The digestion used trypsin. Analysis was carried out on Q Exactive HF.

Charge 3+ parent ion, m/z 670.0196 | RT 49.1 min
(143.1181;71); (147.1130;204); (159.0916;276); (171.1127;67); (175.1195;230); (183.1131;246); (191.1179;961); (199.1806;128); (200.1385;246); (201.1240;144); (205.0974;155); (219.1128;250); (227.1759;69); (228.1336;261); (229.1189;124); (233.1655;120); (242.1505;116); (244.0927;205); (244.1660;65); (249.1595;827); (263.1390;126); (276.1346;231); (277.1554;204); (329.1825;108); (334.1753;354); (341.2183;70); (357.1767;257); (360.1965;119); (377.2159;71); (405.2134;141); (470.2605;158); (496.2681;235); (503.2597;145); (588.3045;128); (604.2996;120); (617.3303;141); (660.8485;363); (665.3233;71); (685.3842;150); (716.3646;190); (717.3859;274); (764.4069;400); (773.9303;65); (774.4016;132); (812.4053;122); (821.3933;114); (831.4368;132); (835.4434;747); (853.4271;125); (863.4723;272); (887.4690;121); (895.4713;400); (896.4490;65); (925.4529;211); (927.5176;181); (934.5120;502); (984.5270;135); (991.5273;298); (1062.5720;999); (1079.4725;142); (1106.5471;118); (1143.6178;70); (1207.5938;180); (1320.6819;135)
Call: no peptide assigned
Neutral mass: 2007.037 Da